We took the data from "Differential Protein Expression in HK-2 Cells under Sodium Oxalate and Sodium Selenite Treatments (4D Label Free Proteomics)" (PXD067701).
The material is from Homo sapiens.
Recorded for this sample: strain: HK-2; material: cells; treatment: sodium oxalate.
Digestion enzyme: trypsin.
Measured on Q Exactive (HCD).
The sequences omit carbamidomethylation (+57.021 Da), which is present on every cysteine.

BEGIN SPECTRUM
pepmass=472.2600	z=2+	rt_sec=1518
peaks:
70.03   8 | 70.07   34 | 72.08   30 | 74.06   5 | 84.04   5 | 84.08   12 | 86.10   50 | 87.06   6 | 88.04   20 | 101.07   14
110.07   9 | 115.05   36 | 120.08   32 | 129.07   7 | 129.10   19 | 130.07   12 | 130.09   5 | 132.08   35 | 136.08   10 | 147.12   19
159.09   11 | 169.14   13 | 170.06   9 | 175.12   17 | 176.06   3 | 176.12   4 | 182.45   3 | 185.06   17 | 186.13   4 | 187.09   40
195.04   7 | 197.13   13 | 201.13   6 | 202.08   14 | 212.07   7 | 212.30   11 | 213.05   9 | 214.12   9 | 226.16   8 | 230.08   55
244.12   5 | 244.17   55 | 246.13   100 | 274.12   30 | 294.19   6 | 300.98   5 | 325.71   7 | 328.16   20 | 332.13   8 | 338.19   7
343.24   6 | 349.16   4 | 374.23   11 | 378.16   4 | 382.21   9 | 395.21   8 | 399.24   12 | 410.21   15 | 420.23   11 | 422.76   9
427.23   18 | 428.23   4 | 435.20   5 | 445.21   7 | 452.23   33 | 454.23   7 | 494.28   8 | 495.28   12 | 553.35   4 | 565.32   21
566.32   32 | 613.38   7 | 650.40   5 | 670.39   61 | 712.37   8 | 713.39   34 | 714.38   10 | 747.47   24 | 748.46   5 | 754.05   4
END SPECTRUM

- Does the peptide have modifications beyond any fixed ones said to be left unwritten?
  No modification to report.

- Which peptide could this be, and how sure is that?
  SWGGVNVPK
Est. probability: 99%
Alternative assignments: none in contention

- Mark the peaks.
  70.07 [immonium P], 72.08 [immonium V], 84.08 [immonium K-NH3], 87.06 [immonium N], 129.10 [y1-H2O], 130.09 [y1-NH3], 147.12 [y1], 159.09 [immonium W], 214.12 [internal GGV], 226.16 [y2-H2O], 244.17 [y2], 246.13 [a2], 274.12 [b2], 343.24 [y3], 420.23 [y8-NH3++], 613.38 [y6], 670.39 [y7]